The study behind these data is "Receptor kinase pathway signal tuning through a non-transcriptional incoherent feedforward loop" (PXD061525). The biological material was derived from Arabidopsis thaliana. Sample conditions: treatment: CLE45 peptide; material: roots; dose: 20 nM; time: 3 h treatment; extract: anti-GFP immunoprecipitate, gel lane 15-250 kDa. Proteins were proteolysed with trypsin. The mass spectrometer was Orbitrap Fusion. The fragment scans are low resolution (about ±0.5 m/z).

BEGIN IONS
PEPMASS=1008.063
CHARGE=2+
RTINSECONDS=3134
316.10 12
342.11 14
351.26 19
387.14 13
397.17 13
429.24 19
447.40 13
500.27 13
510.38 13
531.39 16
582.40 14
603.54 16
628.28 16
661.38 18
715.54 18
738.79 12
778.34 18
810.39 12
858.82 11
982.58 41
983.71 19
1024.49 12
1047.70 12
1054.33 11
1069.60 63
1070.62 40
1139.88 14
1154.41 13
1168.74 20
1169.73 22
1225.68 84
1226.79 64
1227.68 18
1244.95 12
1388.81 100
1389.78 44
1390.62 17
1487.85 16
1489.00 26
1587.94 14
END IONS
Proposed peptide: LEGEVVYGVSPVLAALSVGR
How sure: fairly high, 90%
Alternative assignments: none
Modified residues: none
Molecular formula: C91H151N23O28
Intensity explained: 60%
Bond coverage: 9 of 19
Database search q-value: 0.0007
Measured neutral mass: 2014.111 Da
Annotation:
b4: 429.24
a5: 500.27
b5-H2O: 510.38
y5: 531.39
y17++: 858.82
y10: 982.58
y10 iso1: 983.71
y11: 1069.60
y11 iso1: 1070.62
y12: 1168.74
y13: 1225.68
y13 iso1: 1226.79
y14: 1388.81
y14 iso1: 1389.78
y15: 1487.85